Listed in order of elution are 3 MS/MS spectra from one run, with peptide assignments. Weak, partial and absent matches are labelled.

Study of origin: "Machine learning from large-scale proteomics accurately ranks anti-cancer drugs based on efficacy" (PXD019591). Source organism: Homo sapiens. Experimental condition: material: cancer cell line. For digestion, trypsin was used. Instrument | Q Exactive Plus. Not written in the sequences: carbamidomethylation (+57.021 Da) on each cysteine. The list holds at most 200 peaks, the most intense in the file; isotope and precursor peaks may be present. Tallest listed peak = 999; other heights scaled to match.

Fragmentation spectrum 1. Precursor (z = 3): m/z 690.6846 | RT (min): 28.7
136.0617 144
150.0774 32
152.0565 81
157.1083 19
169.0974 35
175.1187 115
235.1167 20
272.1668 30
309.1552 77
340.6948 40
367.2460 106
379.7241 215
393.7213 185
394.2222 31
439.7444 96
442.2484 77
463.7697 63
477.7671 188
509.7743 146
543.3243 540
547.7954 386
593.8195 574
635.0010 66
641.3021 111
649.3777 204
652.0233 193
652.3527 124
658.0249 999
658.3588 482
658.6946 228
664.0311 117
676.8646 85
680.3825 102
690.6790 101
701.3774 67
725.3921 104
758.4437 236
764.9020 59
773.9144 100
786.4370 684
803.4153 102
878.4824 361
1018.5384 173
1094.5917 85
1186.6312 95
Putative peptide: no confident match

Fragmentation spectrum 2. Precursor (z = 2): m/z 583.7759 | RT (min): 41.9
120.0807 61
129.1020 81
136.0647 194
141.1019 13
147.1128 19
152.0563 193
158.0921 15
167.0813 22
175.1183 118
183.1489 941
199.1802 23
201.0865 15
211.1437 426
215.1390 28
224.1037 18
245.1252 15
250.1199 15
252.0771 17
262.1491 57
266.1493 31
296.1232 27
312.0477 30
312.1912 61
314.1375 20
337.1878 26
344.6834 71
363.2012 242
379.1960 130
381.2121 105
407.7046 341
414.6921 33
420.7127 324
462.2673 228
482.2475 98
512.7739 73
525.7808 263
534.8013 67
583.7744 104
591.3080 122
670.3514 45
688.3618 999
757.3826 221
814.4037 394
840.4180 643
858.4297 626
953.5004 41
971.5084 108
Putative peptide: unknown

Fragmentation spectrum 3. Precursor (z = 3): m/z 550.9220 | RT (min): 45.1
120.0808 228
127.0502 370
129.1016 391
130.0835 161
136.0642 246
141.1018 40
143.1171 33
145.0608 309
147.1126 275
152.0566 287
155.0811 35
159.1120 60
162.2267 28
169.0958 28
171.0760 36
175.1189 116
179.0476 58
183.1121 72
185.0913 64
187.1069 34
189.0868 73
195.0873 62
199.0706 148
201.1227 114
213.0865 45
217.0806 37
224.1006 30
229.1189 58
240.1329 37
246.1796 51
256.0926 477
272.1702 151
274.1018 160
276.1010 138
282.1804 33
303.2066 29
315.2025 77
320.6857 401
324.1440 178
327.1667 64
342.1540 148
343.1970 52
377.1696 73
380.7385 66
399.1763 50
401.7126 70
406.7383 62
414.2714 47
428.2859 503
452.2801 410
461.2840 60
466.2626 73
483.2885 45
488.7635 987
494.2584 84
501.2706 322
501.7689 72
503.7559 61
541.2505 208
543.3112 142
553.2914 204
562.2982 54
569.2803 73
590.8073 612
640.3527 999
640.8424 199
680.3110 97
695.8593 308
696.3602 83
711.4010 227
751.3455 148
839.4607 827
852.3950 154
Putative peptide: none found